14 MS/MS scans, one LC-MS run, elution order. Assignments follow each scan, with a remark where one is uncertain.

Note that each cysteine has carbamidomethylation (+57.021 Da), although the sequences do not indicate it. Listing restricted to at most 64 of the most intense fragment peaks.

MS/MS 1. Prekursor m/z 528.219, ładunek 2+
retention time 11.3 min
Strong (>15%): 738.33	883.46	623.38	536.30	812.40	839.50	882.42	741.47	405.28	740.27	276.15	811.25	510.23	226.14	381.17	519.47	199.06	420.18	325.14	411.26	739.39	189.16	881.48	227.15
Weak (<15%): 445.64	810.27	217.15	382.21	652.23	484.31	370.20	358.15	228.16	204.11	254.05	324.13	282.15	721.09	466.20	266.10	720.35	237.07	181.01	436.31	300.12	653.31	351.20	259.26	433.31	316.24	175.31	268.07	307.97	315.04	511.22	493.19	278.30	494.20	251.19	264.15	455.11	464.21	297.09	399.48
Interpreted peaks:
- 175.31: y1
- 189.16: a2
- 199.06: b2-H2O
- 217.15: b2
- 259.26: y2-NH3
- 276.15: y2
- 300.12: b3-H2O
- 405.28: y3
- 420.18: y7^2
- 433.31: b4
- 519.47: parent-H2O^2
- 536.30: y4
- 623.38: y5
- 720.35: y6-H2O
- 738.33: y6
- 739.39: y6 iso1
- 839.50: y7
- 881.48: b8
ID: ESTN(deam)SMETR
Conf.: 99%

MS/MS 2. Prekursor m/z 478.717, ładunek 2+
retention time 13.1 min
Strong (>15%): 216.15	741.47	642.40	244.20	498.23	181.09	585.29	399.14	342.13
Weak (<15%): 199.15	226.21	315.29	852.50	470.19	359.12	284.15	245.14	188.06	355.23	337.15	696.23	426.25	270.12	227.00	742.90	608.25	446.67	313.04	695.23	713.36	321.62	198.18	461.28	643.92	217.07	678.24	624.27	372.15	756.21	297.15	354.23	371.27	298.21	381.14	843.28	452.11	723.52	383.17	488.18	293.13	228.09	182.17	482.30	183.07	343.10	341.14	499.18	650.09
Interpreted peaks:
- 188.06: a2
- 198.18: b2-H2O
- 199.15: b2-NH3
- 216.15: b2
- 226.21: y2-H2O
- 244.20: y2
- 315.29: b3
- 342.13: y3-NH3
- 355.23: b4-NH3
- 359.12: y3
- 585.29: y5
- 642.40: y6
- 695.23: b7-H2O
- 696.23: b7-NH3
- 713.36: b7
- 741.47: y7
- 852.50: y8-NH3
ID: SQVGPEDPQ
Conf.: 90%

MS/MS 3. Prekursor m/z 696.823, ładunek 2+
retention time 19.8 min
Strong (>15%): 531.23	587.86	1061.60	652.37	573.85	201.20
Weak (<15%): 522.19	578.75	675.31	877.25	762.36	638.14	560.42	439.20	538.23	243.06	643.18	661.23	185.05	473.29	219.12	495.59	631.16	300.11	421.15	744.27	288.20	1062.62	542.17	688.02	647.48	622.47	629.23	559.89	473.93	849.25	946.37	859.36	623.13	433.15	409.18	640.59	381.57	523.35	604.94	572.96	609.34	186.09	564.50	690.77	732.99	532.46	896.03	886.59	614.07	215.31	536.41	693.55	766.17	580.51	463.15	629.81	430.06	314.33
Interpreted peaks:
- 185.05: b2
- 201.20: y2-H2O
- 219.12: y2
- 409.18: b4
- 522.19: b10-H2O^2
- 531.23: b10^2
- 538.23: b5
- 578.75: b11-H2O^2
- 587.86: b11^2
- 652.37: b12^2 or y12-H2O^2
- 675.31: b6
- 744.27: b7-H2O
- 762.36: b7
- 859.36: b8
- 946.37: b9
- 1061.60: b10
- 1062.62: b10 iso1
ID: AISHEHSPSDLEA
Conf.: 99%

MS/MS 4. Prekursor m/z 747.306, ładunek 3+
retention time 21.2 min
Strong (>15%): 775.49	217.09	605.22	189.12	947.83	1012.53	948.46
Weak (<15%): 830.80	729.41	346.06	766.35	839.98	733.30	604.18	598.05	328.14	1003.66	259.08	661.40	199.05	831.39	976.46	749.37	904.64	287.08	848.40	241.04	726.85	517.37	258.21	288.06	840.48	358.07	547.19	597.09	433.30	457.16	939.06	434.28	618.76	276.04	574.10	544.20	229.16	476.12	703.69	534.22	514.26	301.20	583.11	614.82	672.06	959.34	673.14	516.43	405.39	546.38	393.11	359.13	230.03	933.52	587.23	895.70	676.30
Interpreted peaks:
- 189.12: a2
- 199.05: b2-H2O
- 217.09: b2
- 276.04: y2
- 328.14: b3-H2O
- 346.06: b3
- 544.20: b5-H2O
- 546.38: y9^2
- 661.40: y11^2
- 726.85: y12^2
- 733.30: y6
- 766.35: y13-H2O^2
- 775.49: y13^2
- 830.80: y14-H2O^2
- 839.98: y14^2
- 848.40: y7
- 947.83: y16^2
- 976.46: y8
- 1012.53: y17^2
ID: SEESEEPMETDQN(deam)AKEEEK
Conf.: 98%

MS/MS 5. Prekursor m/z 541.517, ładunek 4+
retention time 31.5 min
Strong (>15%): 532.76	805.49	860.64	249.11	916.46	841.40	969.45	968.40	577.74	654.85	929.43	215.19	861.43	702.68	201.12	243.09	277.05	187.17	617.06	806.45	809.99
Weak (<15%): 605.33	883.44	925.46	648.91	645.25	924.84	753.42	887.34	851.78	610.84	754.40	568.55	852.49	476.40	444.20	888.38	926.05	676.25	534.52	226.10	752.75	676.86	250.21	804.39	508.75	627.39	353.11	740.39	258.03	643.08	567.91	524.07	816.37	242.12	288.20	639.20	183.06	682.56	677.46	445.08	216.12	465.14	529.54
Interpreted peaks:
- 183.06: b2-H2O
- 201.12: b2
- 243.09: y2-H2O
- 444.20: y7^2
- 617.06: y15^3
- 645.25: y10^2
- 654.85: y16^3
- 702.68: y11^2
- 752.75: y12^2
- 809.99: y13^2
- 860.64: y14^2
- 887.34: y7
- 888.38: y7 iso1
- 924.84: y15^2
ID: VTLETNTDCLKPEEDRNK via the M+1 peak
Conf.: 99%

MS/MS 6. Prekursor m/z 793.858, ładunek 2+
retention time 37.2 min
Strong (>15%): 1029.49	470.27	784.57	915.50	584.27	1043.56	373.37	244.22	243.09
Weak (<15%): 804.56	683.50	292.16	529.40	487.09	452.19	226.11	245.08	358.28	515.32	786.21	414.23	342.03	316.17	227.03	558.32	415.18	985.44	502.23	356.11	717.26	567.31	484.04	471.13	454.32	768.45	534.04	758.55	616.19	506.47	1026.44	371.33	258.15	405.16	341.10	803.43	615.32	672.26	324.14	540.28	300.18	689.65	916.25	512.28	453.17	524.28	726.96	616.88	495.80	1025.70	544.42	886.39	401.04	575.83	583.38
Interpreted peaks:
- 226.11: b2-NH3 or y2-H2O
- 243.09: b2
- 244.22: y2
- 341.10: b3-NH3
- 358.28: b3
- 414.23: y4
- 470.27: b4-NH3
- 471.13: b4-NH3 iso1
- 487.09: b4
- 512.28: y5-NH3
- 515.32: y10^2
- 529.40: y5
- 540.28: b5-H2O
- 558.32: b5
- 784.57: parent-H2O^2
- 804.56: y8
- 915.50: y9-NH3
- 1029.49: y10
ID: NQDEAPQSGMN(deam)GLPK
Conf.: 98%

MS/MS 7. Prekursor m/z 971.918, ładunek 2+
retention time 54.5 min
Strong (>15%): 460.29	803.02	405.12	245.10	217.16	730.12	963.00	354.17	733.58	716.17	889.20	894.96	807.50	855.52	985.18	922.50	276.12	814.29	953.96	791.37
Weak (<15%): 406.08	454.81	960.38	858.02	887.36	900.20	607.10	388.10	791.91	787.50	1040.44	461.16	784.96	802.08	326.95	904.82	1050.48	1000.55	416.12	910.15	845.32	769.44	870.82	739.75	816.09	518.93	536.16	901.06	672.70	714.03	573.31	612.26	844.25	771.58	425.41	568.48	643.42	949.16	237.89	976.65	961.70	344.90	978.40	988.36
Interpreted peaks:
- 217.16: a2 or y2-NH3
- 245.10: b2
- 405.12: b3
- 460.29: y4
- 461.16: y4 iso1
- 573.31: y5
- 769.44: y14^2
- 1050.48: y9
ID: MLCDEVGSTDTCLPESK via the M+1 peak
Conf.: 80%

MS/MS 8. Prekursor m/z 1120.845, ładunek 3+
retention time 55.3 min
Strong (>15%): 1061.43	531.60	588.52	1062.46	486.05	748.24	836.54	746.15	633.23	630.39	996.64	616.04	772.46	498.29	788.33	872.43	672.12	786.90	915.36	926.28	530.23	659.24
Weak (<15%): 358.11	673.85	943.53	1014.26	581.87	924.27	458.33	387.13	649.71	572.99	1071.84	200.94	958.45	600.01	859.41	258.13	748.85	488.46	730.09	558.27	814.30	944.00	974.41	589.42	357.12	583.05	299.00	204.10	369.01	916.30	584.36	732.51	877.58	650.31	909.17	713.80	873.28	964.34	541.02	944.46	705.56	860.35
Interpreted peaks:
- 258.13: y2-NH3
- 358.11: b3
- 486.05: b5
- 531.60: y9^2
- 588.52: y5
- 589.42: y5 iso1
- 630.39: y11^2
- 672.12: b7
- 673.85: y12^2
- 748.24: y6
- 772.46: b16^2
- 909.17: y17^2
- 915.36: b19^2 or a10
- 943.53: b10
- 958.45: y18^2
- 964.34: y8
- 1014.26: b11
- 1061.43: y9
- 1062.46: y9 iso1
ID: VEEGAEGDGVASNTQVQASALSPTPSECPESQK via the M+1 peak
Conf.: 98%

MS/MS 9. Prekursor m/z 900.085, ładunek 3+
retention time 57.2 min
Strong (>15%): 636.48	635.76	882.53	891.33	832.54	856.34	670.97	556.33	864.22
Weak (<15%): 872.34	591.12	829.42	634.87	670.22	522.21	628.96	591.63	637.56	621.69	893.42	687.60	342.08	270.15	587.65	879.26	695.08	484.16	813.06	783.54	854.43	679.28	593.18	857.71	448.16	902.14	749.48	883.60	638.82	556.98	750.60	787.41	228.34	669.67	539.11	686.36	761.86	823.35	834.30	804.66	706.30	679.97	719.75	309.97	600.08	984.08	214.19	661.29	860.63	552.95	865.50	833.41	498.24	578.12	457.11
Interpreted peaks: no ion series assigned
ID: none found

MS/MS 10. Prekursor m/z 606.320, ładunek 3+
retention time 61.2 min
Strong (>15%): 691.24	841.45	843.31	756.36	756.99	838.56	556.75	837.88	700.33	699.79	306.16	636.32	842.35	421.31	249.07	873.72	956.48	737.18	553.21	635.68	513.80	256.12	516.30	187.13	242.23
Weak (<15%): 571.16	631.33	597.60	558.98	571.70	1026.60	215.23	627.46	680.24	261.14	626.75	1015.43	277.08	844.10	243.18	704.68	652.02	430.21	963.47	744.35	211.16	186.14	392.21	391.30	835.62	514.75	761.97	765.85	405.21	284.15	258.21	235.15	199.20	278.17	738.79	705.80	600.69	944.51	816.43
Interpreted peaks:
- 306.16: b3
- 391.30: a4
- 421.31: y7^2
- 513.80: y9^2
- 516.30: y4
- 571.16: y10^2
- 631.33: y5
- 636.32: y11^2
- 700.33: y12^2
- 744.35: y6
- 756.36: y13^2
- 837.88: y14^2
- 841.45: y7
- 842.35: y7 iso1
- 873.72: y15^2
- 1026.60: y9
ID: AAYLQEN(deam)GKPLDEVLR
Conf.: 98%

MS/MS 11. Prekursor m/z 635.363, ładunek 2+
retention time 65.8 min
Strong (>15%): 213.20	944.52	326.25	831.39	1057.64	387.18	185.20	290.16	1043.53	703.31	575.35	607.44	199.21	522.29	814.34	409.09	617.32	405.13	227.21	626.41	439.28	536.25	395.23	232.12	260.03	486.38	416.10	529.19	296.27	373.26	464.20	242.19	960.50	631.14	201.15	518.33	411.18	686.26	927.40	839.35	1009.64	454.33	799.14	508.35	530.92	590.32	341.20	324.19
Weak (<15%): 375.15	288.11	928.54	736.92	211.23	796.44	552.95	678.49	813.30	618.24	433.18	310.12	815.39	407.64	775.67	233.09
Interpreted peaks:
- 185.20: a2
- 213.20: b2
- 288.11: y5^2
- 290.16: y2
- 326.25: b3
- 405.13: y3
- 439.28: b4
- 518.33: y4
- 575.35: y5
- 626.41: parent-H2O^2
- 678.49: b6-NH3
- 703.31: y6
- 831.39: y7
- 944.52: y8
- 1057.64: y9
ID: VLLLQQGLN(deam)DR
Conf.: 99%

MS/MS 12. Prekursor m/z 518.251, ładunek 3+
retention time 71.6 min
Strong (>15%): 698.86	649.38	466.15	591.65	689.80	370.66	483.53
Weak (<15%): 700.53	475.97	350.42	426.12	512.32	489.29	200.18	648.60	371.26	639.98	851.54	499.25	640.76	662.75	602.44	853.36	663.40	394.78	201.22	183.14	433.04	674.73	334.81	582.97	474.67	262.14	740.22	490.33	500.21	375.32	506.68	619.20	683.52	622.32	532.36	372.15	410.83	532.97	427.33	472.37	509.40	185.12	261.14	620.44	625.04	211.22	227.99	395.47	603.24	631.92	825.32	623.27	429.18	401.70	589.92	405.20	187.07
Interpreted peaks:
- 375.32: y3
- 466.15: y8-H2O^2 or y8-NH3^2
- 489.29: y4
- 490.33: y4 iso1
- 512.32: parent-H2O^3
- 639.98: y11^2
- 689.80: y12^2 or b13^2
ID: SSVSSRQSDENVTR via the M+1 peak
Conf.: 40%
Next best: DAFVNSQEWTLSR - 15%

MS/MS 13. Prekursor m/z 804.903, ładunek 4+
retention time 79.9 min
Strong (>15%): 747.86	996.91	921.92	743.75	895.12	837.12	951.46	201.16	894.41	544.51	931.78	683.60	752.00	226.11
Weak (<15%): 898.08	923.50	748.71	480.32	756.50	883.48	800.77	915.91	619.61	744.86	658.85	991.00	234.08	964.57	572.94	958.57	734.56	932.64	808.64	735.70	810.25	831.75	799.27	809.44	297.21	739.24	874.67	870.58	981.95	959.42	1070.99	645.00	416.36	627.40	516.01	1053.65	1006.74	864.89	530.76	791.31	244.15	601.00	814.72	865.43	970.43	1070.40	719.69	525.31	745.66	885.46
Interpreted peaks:
- 201.16: a2
- 234.08: y2
- 525.31: b5
- 572.94: y10^2
- 752.00: y14^2
- 791.31: y7
- 808.64: y15^2
- 837.12: y16^2
- 864.89: y24^3
- 885.46: y17-H2O^2
- 894.41: y17^2
- 898.08: y25^3
- 921.92: y26^3
- 996.91: y28^3
ID: DLPQAVGHLQQQLN(deam)GLSVGDSHESEDILSK via the M+1 peak
Conf.: 60%

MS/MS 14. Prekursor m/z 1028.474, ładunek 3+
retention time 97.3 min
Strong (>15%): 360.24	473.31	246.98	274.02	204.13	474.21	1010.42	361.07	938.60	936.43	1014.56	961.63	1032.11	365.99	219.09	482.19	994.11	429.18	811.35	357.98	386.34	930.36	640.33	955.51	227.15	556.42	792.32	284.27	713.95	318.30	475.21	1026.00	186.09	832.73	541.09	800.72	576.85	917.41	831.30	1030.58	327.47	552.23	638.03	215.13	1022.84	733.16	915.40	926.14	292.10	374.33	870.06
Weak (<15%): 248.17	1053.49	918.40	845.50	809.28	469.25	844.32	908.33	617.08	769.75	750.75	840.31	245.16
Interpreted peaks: no ion series assigned
ID: no confident match

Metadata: Species of origin: Mus musculus. The study asks which proteins the TP53 target E3 ubiquitin ligase RNF144B controls during suppression of transformation. Oncogene-expressing (E1A and HRas G12V) mouse embryonic fibroblasts carrying a control shRNA against Renilla luciferase or an shRNA against Rnf144b were compared by label-free steady-state proteomics in three biological replicates each. Experimental condition: material: oncogene-expressing (E1A, HRas G12V) mouse embryonic fibroblasts; genotype: Rnf144b knockdown (shRNA); medium: DMEM with 10% FBS. The digesting enzyme was trypsin. Data were collected with HCD fragmentation on Orbitrap Eclipse. MS2 resolution: low (0.5 m/z tolerance).